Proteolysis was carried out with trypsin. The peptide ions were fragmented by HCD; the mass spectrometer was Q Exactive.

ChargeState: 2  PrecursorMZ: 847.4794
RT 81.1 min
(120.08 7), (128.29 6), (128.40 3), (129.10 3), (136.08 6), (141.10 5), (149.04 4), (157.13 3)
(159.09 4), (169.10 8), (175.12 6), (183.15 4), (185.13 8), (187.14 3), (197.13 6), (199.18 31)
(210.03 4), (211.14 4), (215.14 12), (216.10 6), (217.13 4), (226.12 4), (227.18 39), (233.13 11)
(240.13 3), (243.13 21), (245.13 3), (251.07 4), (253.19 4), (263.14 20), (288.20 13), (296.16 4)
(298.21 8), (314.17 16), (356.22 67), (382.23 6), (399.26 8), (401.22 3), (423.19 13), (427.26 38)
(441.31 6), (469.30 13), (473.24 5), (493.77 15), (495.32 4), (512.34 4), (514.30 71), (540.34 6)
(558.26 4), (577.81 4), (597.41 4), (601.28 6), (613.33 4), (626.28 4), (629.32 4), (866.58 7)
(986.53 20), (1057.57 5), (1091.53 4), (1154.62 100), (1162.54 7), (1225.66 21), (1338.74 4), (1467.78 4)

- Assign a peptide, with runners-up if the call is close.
  IIEIAPAPFLDPEIR
Probability correct: 99%

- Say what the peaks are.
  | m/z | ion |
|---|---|
| 120.08 | imm F |
| 141.10 | int. AP-CO |
| 157.13 | int. IA-CO |
| 169.10 | int. AP |
| 175.12 | y(1) |
| 185.13 | int. IA |
| 199.18 | a(2) |
| 215.14 | int. IE-CO |
| 217.13 | int. PF-CO |
| 227.18 | b(2) |
| 240.13 | int. APA |
| 243.13 | int. IE |
| 245.13 | int. PF |
| 288.20 | y(2) |
| 296.16 | int. EIA-H2O |
| 314.17 | int. EIA |
| 356.22 | b(3) |
| 427.26 | int. IEIA |
| 441.31 | a(4) |
| 469.30 | b(4) |
| 473.24 | int. PFLD |
| 493.77 | y(8)++ |
| 512.34 | a(5) |
| 514.30 | y(4) |
| 540.34 | b(5) |
| 577.81 | y(10)++ |
| 613.33 | y(11)++ |
| 629.32 | y(5) |
| 986.53 | y(8) |
| 1057.57 | y(9) |
| 1154.62 | y(10) |
| 1225.66 | y(11) |
| 1338.74 | y(12) |
| 1467.78 | y(13) |

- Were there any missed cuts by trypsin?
  None present.

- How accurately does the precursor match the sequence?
  Error in ppm: -0.5 (calculated m/z 847.4798).